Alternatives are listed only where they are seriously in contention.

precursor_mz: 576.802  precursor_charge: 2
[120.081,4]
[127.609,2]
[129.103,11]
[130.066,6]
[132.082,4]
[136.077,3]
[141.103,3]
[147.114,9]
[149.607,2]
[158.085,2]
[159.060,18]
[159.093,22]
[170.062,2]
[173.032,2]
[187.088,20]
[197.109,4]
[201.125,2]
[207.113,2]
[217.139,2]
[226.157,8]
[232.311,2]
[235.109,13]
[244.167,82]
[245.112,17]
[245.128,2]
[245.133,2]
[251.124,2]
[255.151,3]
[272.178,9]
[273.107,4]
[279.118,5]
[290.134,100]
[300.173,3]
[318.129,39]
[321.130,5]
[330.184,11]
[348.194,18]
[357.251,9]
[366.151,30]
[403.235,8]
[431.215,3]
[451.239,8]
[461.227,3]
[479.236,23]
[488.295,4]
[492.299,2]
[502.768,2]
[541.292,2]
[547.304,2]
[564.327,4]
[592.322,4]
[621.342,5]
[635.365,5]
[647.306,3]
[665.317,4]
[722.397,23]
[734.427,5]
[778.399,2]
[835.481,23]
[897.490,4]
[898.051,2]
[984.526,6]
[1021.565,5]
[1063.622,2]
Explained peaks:
147.114,y1 +K
244.167,y2 +P
357.251,y3 +I
488.295,y4 +M
635.365,y5 +F
722.397,y6 +S
835.481,y7 +I
1021.565,y8 +W
318.129,b2 +MW
431.215,b3 +I
665.317,b5 +SF
129.103,y1-H2O
226.157,y2-H2O
502.768,y8-NH3++
647.306,b5-H2O
290.134,a2
201.125,int IS
207.113,int SF-CO
217.139,int MI-CO
235.109,int SF
245.133,int MI
251.124,int FM-CO
272.178,int WI-CO
279.118,int FM
300.173,int WI
330.184,int ISF-H2O
348.194,int ISF
366.151,int SFM
479.236,int ISFM
120.081,immonium F
159.093,immonium W
Peptide candidates:
#1 MWISFMIPK (secure)
Modifications: none
Elemental formula: C56H85N11O11S2
Calculated monoisotopic mass: 1151.5871 Da
Backbone bonds with an ion: 8 of 8
From protein: Proteasome activator complex subunit 3 isoform X1 (LOC113498463, A0A7E5W0X8)
Observed mass: 1151.589 Da
Order not fixed by the main ion series: none

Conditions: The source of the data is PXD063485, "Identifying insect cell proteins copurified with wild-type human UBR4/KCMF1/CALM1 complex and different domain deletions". The sample was obtained from Trichoplusia ni. Sample conditions: strain: High Five cells; material: purified recombinant human UBR4/KCMF1/CALM1 complex with copurified insect proteins; extract: HisTrap affinity and size-exclusion purification. Enzyme: trypsin. Fragmentation by HCD; spectra measured on Orbitrap Exploris 480.